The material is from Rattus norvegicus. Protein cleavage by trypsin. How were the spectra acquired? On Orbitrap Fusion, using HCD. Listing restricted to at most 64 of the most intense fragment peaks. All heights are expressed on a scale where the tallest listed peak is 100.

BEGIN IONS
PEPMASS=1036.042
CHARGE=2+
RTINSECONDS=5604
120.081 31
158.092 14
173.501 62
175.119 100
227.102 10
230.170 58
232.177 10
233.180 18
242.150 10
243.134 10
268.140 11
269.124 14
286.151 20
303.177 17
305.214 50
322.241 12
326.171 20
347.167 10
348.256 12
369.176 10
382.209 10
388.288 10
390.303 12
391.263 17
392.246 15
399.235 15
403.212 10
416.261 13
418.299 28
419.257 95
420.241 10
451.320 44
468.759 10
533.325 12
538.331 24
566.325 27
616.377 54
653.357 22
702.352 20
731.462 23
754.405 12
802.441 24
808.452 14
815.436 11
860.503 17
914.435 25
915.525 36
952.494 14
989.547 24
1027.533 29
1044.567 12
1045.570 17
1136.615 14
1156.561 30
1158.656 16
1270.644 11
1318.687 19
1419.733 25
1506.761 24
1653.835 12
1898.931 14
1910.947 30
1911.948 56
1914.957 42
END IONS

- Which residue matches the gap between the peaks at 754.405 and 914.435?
  The spacing of 160.030 matches cysteine (C) with carbamidomethylation, whose residue mass is 160.031.

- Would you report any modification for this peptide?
  Yes, the following: a TMTpro tag on the N-terminus and carbamidomethylation on C5.

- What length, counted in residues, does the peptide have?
  15 residues.

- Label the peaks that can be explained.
  175.119: y1 +R | 303.177: y2 +Q | 416.261: y3 +L | 616.377: y5 +SL | 802.441: y7 +GE | 915.525: y8 +L | 1044.567: y9 +E | 419.257: b1 +[TMTpro]-N | 566.325: b2 +F | 653.357: b3 +S | 754.405: b4 +T | 914.435: b5 +C[Carbamidomethyl] | 1156.561: b7 +LE | 158.092: y1-NH3 | 286.151: y2-NH3 | 399.235: y3-NH3 | 391.263: a1 | 538.331: a2 | 242.150: internal-LQ | 243.134: internal-LE | 120.081: imm F | 305.214: tag ion

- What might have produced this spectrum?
  [TMTpro]-NFSTC[Carbamidomethyl]LELGESLLQR [firm]

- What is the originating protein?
  Spectrin beta chain (LOC314251, A6HCB4), residues 1968 to 1982 (shared; other genes: 1).

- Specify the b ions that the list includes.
  b1, b2, b3, b4, b5 and b7.

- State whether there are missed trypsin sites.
  Zero.